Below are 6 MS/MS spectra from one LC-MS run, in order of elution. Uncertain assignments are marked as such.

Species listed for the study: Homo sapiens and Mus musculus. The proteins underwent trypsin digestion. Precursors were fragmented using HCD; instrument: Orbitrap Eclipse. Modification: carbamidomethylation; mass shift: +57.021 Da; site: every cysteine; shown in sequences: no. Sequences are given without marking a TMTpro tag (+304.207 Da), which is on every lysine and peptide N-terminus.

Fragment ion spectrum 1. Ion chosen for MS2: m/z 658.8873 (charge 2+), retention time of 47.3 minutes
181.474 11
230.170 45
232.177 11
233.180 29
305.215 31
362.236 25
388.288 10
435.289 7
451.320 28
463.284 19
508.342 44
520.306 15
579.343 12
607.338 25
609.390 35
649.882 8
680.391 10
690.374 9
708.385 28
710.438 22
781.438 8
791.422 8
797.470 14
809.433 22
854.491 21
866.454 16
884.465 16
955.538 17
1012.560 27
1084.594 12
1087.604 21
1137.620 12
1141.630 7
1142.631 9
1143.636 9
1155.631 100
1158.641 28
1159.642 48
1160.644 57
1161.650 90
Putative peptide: GTGSTTGK
Confidence in the match: 90%
Annotated peaks:
305.215 cleaved tag
362.236 b1
435.289 a2
451.320 y1
463.284 b2
508.342 y2
520.306 b3
579.343 a4
607.338 b4
609.390 y3
649.882 precursor-18^2
680.391 a5
690.374 b5-18
708.385 b5
710.438 y4
781.438 a6
791.422 b6-18
797.470 y5
809.433 b6
854.491 y6
866.454 b7
955.538 y7

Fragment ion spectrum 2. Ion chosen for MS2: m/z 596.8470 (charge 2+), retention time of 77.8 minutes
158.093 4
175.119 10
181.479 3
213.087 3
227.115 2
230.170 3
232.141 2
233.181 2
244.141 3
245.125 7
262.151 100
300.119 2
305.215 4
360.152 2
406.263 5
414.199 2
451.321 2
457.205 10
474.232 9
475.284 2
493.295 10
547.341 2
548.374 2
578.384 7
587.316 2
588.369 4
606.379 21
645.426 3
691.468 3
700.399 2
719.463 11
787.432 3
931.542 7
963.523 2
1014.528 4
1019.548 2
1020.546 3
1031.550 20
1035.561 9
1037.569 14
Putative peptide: TSLIPDSR
Confidence in the match: 99%
Annotated peaks:
158.093 y1-17
175.119 y1
213.087 int PD
244.141 y2-18
245.125 y2-17
262.151 y2
300.119 int PDS
305.215 cleaved tag
360.152 y3-17
406.263 b1
457.205 y4-17
474.232 y4
475.284 b2-18
493.295 b2
578.384 a3
587.316 y5
588.369 b3-18
606.379 b3
691.468 a4
700.399 y6
719.463 b4
787.432 y7
931.542 b6

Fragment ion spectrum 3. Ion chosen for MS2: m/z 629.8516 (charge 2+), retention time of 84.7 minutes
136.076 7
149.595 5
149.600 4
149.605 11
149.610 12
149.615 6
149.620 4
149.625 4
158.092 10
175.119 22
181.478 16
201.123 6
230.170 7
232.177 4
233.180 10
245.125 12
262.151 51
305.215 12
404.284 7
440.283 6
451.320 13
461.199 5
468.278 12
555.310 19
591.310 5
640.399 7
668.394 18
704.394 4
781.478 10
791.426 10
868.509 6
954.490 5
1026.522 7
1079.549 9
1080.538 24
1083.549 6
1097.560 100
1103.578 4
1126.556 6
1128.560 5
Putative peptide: YSILSESR
Confidence in the match: 99%
Annotated peaks:
136.076 imm. Y
158.092 y1-17
175.119 y1
201.123 int SI
245.125 y2-17
262.151 y2
305.215 cleaved tag
440.283 a1
461.199 y4-17
468.278 b1
555.310 b2
591.310 y5
640.399 a3
668.394 b3
704.394 y6
781.478 b4
791.426 y7
868.509 b5

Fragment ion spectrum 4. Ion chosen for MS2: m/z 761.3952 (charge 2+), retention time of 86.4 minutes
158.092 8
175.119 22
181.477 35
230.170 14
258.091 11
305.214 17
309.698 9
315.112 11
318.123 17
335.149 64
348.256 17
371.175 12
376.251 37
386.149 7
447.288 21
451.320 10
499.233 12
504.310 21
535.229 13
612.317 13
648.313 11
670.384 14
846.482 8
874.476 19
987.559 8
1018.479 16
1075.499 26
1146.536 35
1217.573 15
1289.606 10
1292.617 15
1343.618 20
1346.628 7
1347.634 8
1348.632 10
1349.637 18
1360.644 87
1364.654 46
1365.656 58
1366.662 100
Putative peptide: AAGPCLLAECR
Confidence in the match: 99%
Annotated peaks:
158.092 y1-17
175.119 y1
305.214 cleaved tag
315.112 int GPC
318.123 y2-17
335.149 y2
348.256 a1
371.175 int PCL
376.251 b1
386.149 int AGPC
447.288 b2
504.310 b3
535.229 y4
648.313 y5
846.482 a6
874.476 b6
987.559 b7
1018.479 y8
1075.499 y9
1146.536 y10

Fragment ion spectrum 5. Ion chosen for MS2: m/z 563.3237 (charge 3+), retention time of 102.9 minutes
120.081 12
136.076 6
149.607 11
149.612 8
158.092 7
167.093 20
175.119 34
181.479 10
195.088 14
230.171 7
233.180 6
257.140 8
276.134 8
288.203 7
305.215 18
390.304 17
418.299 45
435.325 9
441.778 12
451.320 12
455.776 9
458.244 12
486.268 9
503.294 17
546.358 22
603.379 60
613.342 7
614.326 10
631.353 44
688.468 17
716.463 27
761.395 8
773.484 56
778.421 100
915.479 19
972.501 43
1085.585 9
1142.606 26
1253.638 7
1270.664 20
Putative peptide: LQGIGHFQNTIR
Confidence in the match: 50%
Alternative assignments: LQGLGHFQNTIR [50%]
Mass alone cannot separate the I and L versions.
Annotated peaks (first sequence):
120.081 imm. F
158.092 y1-17
167.093 int GH-28
175.119 y1
195.088 int GH
276.134 int FQ
288.203 y2
305.215 cleaved tag
390.304 a1
418.299 b1
455.776 b6^2
458.244 y7^2
486.268 y4-17
503.294 y4
546.358 b2
603.379 b3
613.342 y5-18
614.326 y5-17
631.353 y5
688.468 a4
716.463 b4
761.395 y6-17
773.484 b5
778.421 y6
915.479 y7
972.501 y8
1085.585 y9
1142.606 y10
1253.638 y11-17
1270.664 y11

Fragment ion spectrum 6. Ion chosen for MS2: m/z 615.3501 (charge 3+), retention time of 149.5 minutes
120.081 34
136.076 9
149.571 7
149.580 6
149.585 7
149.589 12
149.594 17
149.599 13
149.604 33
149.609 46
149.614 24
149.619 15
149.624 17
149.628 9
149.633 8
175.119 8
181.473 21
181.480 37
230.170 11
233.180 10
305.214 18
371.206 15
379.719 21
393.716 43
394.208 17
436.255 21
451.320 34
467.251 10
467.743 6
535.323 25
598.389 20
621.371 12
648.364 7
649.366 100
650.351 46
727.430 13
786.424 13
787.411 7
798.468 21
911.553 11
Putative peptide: MVNHFIAEFK
Confidence in the match: 99%
Annotated peaks:
120.081 imm. F
305.214 cleaved tag
393.716 b4^2
436.255 b1
451.320 y1
467.251 b5^2
535.323 b2
598.389 y2
621.371 a3
649.366 b3
727.430 y3
786.424 b4
798.468 y4
911.553 y5